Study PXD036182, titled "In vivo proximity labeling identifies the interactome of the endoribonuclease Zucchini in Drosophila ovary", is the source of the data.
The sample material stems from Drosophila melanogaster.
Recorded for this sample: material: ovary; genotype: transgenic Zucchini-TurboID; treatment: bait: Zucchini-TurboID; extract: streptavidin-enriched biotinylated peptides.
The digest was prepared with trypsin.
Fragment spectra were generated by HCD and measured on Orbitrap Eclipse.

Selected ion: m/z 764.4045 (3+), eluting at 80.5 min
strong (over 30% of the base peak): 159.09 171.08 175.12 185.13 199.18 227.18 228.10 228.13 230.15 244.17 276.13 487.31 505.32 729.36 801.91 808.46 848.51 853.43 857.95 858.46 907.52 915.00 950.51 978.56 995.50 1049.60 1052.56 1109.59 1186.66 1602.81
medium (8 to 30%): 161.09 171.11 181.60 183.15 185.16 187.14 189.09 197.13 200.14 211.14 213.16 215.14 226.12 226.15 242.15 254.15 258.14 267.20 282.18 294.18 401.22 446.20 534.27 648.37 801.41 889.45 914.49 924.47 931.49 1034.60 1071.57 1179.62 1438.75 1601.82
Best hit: STGFALIYDTLDFAKKFEPK
Conf.: 0.90
Alternatives: none
Chemical formula: C109H163N23O31 | Calculated mass: 2290.1885 Da | Share of listed intensity explained: 27% | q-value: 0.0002 | Species: Drosophila melanogaster | Observed mass: 2290.192 Da | Stretches of unproven order: S1-T2, G3-A5, D9-L11, D12-K15, K16-E18, P19-K20
Ions assigned: 161.09 a2+ | 171.08 b2-H2O+ | 189.09 b2+ | 226.15 y2-H2O+ | 228.10 b3-H2O+ | 244.17 y2+ | 276.13 internal GFA | 446.20 b5-H2O+ | 648.37 y5+ | 801.41 y13++ | 857.95 y14++ | 858.46 y14++ iso1 | 914.49 y15++ | 1109.59 y9+ | 1438.75 y12+ | 1601.82 y13+ | 1602.81 y13+ iso1